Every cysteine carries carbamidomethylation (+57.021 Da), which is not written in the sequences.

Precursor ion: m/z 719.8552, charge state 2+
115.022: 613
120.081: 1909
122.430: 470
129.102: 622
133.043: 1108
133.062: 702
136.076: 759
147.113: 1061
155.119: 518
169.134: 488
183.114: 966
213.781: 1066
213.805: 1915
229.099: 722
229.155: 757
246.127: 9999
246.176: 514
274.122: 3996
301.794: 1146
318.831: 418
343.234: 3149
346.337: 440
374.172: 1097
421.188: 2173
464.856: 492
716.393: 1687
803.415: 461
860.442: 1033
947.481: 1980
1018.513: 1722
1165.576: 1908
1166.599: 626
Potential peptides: {"CLFASGSPFEPVK": "99%"}
Error: -0.3 ppm
Explained intensity: 76%
Cleavages seen: 9 of 12
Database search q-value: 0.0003
Neutral mass: 1437.696 Da
Fragment matches: imm. F = 120.08 | y1-H2O = 129.10 | a1 = 133.04 | y1 = 147.11 | y2-NH3 = 229.16 | a2 = 246.13 | y2 = 246.18 | b2 = 274.12 | y3 = 343.23 | int(PFE) = 374.17 | b3 = 421.19 | y6 = 716.39 | y7 = 803.42 | y8 = 860.44 | y9 = 947.48 | y10 = 1018.51 | y11 = 1165.58

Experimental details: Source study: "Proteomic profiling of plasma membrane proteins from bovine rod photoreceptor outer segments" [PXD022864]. Organisms in this study: Bos taurus and Mus musculus. Experimental condition: material: retina serial section; section number: 4. Proteins were cut into peptides with trypsin. Fragmentation: HCD; instrument: Q Exactive HF.